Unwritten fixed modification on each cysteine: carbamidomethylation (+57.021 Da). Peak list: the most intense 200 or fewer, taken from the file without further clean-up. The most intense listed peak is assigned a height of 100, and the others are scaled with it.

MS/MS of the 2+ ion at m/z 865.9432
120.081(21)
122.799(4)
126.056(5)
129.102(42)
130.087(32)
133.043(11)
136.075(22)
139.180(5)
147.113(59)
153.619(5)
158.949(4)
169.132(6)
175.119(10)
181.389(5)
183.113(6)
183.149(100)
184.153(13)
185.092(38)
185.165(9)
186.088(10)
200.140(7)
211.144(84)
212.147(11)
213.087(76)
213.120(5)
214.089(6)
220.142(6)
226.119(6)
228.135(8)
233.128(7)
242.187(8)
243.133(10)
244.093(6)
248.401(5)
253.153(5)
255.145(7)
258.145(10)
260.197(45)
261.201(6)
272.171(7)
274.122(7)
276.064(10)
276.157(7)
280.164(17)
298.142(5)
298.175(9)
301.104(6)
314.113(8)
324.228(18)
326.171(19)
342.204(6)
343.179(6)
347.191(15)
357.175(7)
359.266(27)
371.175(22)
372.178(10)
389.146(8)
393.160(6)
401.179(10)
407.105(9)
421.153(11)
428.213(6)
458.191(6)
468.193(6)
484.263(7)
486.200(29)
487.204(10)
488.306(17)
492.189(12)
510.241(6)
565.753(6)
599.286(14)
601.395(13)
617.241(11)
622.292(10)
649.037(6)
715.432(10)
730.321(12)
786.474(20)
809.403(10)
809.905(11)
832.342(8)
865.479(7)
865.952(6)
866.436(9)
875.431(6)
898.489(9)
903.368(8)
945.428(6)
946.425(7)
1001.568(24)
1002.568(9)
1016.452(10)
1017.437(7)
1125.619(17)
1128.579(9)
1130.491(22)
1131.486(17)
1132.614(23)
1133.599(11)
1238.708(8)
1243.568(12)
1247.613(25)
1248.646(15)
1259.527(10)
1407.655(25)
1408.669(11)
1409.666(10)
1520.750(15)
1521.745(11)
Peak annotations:
  147.11 y1 +K
  260.20 y2 +L
  359.27 y3 +V
  488.31 y4 +E
  601.40 y5 +L
  715.43 y6 +N
  786.47 y7 +A
  1001.57 y9 +SQ
  1132.61 y10 +M
  1247.61 y11 +D
  1407.66 y12 +C
  1520.75 y13 +L
  809.40 y14^2 +P
  211.14 b2 +LP
  324.23 b3 +L
  484.26 b4 +C
  599.29 b5 +D
  730.32 b6 +M
  945.43 b8 +SQ
  1016.45 b9 +A
  1130.49 b10 +N
  1243.57 b11 +L
  129.10 y1-H2O
  130.09 y1-NH3
  242.19 y2-H2O
  183.15 a2
  186.09 internal AN
  200.14 internal NL-CO
  228.14 internal NL
  243.13 internal LE
  274.12 internal LC
  276.06 internal CD
  342.20 internal LEV
  357.18 internal NLE
  371.18 internal PLC
  389.15 internal LCD
  401.18 internal SQAN
  407.11 internal CDM
  428.21 internal ANLE
  486.20 internal PLCD
  617.24 internal PLCDM
  133.04 imm(C(cam))
  184.15 a2 iso1
  212.15 b2 iso1
  261.20 y2 iso1
  372.18 internal PLC iso1
  487.20 internal PLCD iso1
  809.91 y14^2 iso1
  946.43 b8 iso1
  1002.57 y9 iso1
  1131.49 b10 iso1
  1408.67 y12 iso1
  1409.67 y12 iso2
  1521.75 y13 iso1
Candidate: LPLCDMSQANLEVLK (prob. 99%)
Mods: only the fixed ones
Elemental formula: C74H127N19O24S2
Theoretical neutral mass: 1729.8743 Da
Precursor mass error: -1.4 ppm
Share of listed intensity explained: 63%
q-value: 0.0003
Precursor neutral mass: 1729.872 Da

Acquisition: Sample conditions: organism: Clostridium kluyveri-dominated enrichment culture; material: cell pellet; medium: mineral medium. Proteins were proteolysed with trypsin. Acquired on Q Exactive with HCD.